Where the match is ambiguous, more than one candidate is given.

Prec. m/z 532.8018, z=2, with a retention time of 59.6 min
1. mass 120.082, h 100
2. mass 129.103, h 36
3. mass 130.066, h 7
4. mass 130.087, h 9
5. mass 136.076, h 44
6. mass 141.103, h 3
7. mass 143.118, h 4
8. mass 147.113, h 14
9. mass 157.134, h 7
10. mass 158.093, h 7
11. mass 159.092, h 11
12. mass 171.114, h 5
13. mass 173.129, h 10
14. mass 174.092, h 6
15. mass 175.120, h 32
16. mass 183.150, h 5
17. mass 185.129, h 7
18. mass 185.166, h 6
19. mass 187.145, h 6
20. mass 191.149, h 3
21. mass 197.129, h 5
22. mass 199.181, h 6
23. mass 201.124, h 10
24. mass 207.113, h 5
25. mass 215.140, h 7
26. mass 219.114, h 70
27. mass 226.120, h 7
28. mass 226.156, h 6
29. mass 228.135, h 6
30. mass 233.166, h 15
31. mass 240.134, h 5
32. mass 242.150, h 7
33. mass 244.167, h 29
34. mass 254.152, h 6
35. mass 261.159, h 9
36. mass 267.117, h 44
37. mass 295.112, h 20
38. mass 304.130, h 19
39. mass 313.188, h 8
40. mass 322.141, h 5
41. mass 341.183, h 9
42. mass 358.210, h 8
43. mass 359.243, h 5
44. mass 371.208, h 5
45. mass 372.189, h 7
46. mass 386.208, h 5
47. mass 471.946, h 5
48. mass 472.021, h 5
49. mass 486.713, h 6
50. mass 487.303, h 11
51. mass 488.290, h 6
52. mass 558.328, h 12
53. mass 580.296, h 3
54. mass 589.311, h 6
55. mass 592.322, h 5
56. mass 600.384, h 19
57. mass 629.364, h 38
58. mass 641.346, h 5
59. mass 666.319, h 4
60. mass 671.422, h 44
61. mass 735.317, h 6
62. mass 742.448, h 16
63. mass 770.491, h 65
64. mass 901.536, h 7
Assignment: YMVALQIAR
Estimated confidence: secure
Mods: none; Chemical formula: C48H81N13O12S; Calculated monoisotopic mass: 1063.5848 Da; Bonds covered: 7 of 8
Assignments: 175.120 is y(1) +R | 359.243 is y(3) +IA | 487.303 is y(4) +Q | 600.384 is y(5) +L | 671.422 is y(6) +A | 770.491 is y(7) +V | 901.536 is y(8) +M | 295.112 is b(2) +YM | 158.093 is y(1)-NH3 | 267.117 is a(2) | 313.188 is internal ALQ | 136.076 is Y immonium

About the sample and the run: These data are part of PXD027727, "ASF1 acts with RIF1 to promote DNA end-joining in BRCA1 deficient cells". Species: Homo sapiens. Experimental condition: strain: HEK293T; material: cells; genotype: SFB tag knock-in at endogenous RIF1 N-terminus; treatment: bait: SFB-RIF1; extract: chromatin fraction, tandem affinity purification. Protease used: trypsin. Instrument: Q Exactive HF, HCD.